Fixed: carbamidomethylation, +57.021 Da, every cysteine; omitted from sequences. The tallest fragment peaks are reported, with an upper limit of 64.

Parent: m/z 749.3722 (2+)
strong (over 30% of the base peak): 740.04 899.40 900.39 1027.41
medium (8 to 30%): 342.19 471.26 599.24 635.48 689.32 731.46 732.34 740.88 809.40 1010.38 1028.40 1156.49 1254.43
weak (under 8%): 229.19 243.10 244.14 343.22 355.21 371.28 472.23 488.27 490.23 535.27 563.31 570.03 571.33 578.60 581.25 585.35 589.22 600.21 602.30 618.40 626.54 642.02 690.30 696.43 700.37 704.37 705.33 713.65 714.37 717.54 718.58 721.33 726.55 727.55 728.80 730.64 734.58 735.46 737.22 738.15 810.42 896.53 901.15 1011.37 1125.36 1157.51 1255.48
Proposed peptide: DLLEQPISNDEPK
Probability correct: 99%
PTMs: none; Elemental formula: C64H104N16O25; Monoisotopic mass: 1496.7359 Da; Precursor mass error: -4.0 ppm; Backbone bonds with an ion: 10 of 12; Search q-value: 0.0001; Residues whose order the peaks leave open: D1-L2, P12-K13
Peaks accounted for: b2 229.19; y2 244.14; b3 342.19; y3-H2O 355.21; b4 471.26; b4 M+1 472.23; y4 488.27; a5 571.33; b5-H2O 581.25; b5 599.24; b5 M+1 600.21; y5 602.30; y11^2 635.48; y6 689.32; y6 M+1 690.30; b6 696.43; precursor-H2O^2 740.04; b7 809.40; b7 M+1 810.42; b8 896.53; y8 899.40; y8 M+1 900.39; b9 or y9-NH3 1010.38; y9 1027.41; y9 M+1 1028.40; b10 1125.36; y10 1156.49; y10 M+1 1157.51; b11 1254.43; b11 M+1 1255.48

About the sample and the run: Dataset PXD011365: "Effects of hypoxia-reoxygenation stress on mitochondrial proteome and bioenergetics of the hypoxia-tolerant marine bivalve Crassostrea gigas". The biological material was derived from Magallana gigas. Sample details: material: gill mitochondria; extract: phosphoprotein-enriched mitochondrial proteins. Proteolysis: trypsin. Fragments were measured at unit resolution, so match them within 0.5 m/z.